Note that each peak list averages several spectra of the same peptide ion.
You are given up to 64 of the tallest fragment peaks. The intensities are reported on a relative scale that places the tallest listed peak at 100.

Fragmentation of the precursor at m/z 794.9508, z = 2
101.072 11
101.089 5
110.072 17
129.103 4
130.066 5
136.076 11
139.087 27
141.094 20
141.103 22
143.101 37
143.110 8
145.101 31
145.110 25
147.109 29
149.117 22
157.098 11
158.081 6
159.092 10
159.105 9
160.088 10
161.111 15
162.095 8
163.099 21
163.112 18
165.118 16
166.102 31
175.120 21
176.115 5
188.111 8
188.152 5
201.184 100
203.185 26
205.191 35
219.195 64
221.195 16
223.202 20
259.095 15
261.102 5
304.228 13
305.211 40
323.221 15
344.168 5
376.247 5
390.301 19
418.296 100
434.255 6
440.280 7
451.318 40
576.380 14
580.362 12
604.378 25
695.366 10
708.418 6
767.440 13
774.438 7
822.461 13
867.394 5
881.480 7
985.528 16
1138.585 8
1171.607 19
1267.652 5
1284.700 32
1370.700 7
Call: (itraq8)-LWYNQEK(itraq8) (confident)
PTMs: an iTRAQ 8-plex tag on the N-terminus and an iTRAQ 8-plex tag on K7; Theoretical neutral mass: 1587.8871 Da; Organism: Escherichia coli; Residues whose order the peaks leave open: none
Fragment assignments: [(101.072, "immonium Q"), (136.076, "immonium Y"), (159.092, "immonium W"), (305.211, "whole tag"), (390.301, "a1"), (418.296, "b1"), (451.318, "y1"), (576.380, "a2"), (580.362, "y2"), (604.378, "b2"), (708.418, "y3"), (767.440, "b3"), (822.461, "y4"), (881.480, "b4"), (985.528, "y5"), (1138.585, "b6"), (1171.607, "y6")]

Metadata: The biological material was derived from Escherichia coli. Fragmentation = HCD.